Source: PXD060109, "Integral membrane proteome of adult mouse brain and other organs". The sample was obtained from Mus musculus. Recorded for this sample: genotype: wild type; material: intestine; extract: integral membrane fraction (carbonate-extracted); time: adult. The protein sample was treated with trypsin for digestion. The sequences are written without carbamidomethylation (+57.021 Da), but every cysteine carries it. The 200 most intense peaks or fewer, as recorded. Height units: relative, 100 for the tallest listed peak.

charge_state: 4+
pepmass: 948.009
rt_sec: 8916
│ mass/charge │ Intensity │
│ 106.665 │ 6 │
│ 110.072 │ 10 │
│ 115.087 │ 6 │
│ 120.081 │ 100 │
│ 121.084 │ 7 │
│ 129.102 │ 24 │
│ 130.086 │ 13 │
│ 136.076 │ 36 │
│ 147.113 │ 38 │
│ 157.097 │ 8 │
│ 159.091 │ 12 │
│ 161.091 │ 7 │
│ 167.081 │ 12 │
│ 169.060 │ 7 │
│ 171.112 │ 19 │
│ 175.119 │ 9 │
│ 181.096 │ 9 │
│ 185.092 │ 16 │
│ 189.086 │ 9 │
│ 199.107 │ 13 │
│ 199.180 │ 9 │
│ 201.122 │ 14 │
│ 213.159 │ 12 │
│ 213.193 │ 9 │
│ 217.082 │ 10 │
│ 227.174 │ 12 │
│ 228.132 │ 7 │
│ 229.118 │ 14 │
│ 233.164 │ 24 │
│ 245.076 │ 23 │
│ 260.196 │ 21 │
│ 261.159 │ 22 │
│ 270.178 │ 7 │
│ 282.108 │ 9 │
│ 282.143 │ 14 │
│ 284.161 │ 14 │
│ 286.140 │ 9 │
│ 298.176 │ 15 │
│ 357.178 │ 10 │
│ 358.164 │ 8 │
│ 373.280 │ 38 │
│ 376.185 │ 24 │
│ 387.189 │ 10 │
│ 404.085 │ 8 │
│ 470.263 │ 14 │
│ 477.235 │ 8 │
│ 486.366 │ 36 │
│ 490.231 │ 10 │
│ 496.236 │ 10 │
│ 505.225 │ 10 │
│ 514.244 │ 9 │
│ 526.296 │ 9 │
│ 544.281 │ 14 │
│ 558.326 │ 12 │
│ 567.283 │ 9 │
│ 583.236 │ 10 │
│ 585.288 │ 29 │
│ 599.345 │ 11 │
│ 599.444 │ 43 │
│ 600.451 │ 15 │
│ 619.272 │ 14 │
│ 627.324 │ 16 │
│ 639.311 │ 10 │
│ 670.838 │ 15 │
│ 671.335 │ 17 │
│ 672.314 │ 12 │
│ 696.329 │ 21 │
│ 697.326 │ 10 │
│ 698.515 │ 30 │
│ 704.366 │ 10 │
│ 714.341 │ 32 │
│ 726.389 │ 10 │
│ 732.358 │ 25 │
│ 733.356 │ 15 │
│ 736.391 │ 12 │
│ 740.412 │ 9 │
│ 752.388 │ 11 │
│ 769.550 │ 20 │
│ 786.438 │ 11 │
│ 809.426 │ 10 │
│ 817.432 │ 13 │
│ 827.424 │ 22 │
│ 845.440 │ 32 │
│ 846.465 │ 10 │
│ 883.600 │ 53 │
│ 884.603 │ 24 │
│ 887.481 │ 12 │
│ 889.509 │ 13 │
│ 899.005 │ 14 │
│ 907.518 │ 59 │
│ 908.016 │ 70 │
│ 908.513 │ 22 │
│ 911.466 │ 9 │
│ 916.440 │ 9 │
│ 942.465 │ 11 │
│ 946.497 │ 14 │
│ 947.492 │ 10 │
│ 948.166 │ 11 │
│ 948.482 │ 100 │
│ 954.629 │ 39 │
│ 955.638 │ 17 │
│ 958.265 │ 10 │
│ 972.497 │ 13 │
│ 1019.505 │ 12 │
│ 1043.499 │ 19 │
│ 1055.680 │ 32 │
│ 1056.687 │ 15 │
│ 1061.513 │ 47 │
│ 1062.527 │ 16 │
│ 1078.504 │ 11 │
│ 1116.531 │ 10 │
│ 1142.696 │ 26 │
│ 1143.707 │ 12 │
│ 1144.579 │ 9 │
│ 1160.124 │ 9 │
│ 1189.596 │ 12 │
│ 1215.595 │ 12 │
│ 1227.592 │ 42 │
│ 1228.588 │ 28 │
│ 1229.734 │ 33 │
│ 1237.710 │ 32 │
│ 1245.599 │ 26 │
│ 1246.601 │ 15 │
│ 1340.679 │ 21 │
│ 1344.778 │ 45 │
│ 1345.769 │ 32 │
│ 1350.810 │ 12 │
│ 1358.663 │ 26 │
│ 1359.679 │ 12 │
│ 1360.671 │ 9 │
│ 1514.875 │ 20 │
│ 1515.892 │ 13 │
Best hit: TSIGMELITDPSILFLDEPTTGLDSSTANAVLLLLK [confident, 99%]
Mods: none | Molecular formula: C169H282N38O57S | Intensity explained: 66% | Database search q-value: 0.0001 | Source protein: Broad substrate specificity ATP-binding cassette transporter ABCG2 (Abcg2, Q7TMS5) | Protein's organism: Mus musculus | Stretches of unproven order: T1-S2, I3-M5, T9-D10, P11-S12, L14-E18, P19-T21, G22-L23
Peak assignments: y1 147.113 | y2 260.196 | y3 373.280 | y4 486.366 | y5 599.444 | y6 698.515 | y7 769.550 | y8 883.600 | y9 954.629 | y10 1055.680 | y11 1142.696 | y12 1229.734 | y13 1344.778 | y15 1514.875 | y18^2 907.518 | b2 189.086 | b5 490.231 | b6 619.272 | b7 732.358 | b8 845.440 | b10 1061.513 | b12 1245.599 | b13 1358.663 | y1-H2O 129.102 | y1-NH3 130.086 | y18-NH3^2 899.005 | b3-H2O 284.161 | b7-H2O 714.341 | b8-H2O 827.424 | b10-H2O 1043.499 | b12-H2O 1227.592 | b13-H2O 1340.679 | a2 161.091 | a7 704.366 | int(PS-CO) 157.097 | int(PS-H2O) 167.081 | int(IG) 171.112 | int(PT-H2O) 181.096 | int(PS) 185.092 | int(PT) 199.107 | int(LI-CO) 199.180 | int(SI) 201.122 | int(VL) 213.159 | int(TD) 217.082 | int(LI) 227.174 | int(LD) 229.118 | int(LF-CO) 233.164 | int(DE) 245.076 | int(LF) 261.159 | int(GLD) 286.140 | int(PSI) 298.176 | int(PTTG) 357.178 | int(FLD) 376.185 | int(TGLD) 387.189 | int(FLDE) 505.225 | int(PSILF) 558.326 | int(PTTGLD) 585.288 | imm F 120.081 | imm F isotope 121.084 | y5 isotope 600.451 | b7 isotope 733.356 | y8 isotope 884.603 | y18^2 isotope 908.016 | y18^2 2nd isotope 908.513 | y9 isotope 955.638 | y10 isotope 1056.687 | y11 isotope 1143.707 | b12-H2O isotope 1228.588 | b12 isotope 1246.601